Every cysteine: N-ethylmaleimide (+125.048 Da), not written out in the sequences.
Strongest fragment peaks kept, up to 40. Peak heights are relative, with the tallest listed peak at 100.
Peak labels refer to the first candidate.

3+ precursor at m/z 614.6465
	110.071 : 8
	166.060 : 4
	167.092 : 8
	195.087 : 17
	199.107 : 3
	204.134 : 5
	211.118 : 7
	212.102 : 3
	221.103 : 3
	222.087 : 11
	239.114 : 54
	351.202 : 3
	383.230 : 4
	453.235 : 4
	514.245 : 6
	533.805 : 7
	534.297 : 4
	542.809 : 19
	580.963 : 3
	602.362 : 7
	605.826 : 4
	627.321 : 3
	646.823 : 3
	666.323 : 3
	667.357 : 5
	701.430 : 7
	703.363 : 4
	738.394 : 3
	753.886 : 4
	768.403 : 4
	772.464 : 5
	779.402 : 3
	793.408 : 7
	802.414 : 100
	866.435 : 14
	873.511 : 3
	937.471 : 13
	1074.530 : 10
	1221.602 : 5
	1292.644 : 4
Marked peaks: 204.13 -> y2 +GK, 351.20 -> y3 +F, 666.32 -> y6 +NNS, 779.40 -> y7 +I, 866.44 -> y8 +S, 937.47 -> y9 +A, 1074.53 -> y10 +H, 1221.60 -> y11 +F, 1292.64 -> y12 +A, 646.82 -> y12++, 703.36 -> y13++ +I, 753.89 -> y14++ +T, 802.41 -> y15++ +P, 580.96 -> y16+++ +H, 239.11 -> b2 +TH, 768.40 -> b7, 453.24 -> b8++ +H, 793.41 -> y15-H2O++, 221.10 -> b2-H2O, 211.12 -> a2, 199.11 -> PT internal, 383.23 -> PTIA internal, 667.36 -> PTIAFH internal, 110.07 -> H immonium
Possible sequences:
* THPTIAFHASINNSFGK - confident
Modifications: none | Precursor error: -2.4 ppm | Neutral mass: 1840.918 Da | Order taken from the database: N12-S14, G16-K17

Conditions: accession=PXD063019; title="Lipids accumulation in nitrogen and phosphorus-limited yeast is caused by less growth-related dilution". Species in the dataset: Yarrowia lipolytica and Rhodotorula toruloides. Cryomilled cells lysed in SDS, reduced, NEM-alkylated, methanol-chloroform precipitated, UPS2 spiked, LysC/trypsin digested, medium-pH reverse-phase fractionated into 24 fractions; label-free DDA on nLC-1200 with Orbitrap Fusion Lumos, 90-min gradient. The digesting enzyme was trypsin. Ions fragmented via HCD.